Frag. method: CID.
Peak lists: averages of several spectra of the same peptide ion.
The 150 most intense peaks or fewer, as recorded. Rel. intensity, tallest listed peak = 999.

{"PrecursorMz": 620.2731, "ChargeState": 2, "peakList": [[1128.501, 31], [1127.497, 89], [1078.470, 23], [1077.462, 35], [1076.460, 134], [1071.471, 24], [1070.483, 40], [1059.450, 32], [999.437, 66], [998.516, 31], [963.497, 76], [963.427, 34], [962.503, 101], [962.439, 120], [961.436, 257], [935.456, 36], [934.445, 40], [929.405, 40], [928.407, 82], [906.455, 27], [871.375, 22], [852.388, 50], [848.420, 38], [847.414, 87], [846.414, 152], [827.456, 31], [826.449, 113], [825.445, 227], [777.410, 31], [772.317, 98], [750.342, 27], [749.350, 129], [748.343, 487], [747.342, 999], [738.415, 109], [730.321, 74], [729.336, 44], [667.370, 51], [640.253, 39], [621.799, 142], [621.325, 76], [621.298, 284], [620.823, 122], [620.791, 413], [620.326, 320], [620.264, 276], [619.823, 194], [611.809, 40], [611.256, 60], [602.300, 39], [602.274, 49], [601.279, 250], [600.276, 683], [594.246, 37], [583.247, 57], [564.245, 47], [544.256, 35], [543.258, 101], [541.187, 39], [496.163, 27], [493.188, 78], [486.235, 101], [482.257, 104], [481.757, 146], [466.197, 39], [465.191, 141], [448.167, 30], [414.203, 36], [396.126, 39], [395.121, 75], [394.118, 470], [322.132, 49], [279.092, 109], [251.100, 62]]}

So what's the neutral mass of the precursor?
Using (m/z − 1.00728) × 2, the mass is 1238.532 Da.

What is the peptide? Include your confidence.
YDDVFGGSHSR
Posterior probability: 0.99
Not ruled out: none

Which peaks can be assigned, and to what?
251.100,a2
279.092,b2
394.118,b3
395.121,b3+i
396.126,b3+2i
465.191,a4
466.197,a4+i
486.235,y4
493.188,b4
543.258,y5
544.256,y5+i
583.247,y6-17
600.276,y6
601.279,y6+i
602.274,y6+2i
611.256,prec-18^2
620.264,prec^2
640.253,b5
729.336,y7-18
730.321,y7-17
747.342,y7
748.343,y7+i
749.350,y7+2i
750.342,y7+3i
846.414,y8
847.414,y8+i
848.420,y8+2i
961.436,y9
962.439,y9+i
963.427,y9+2i
1076.460,y10
1077.462,y10+i
1078.470,y10+2i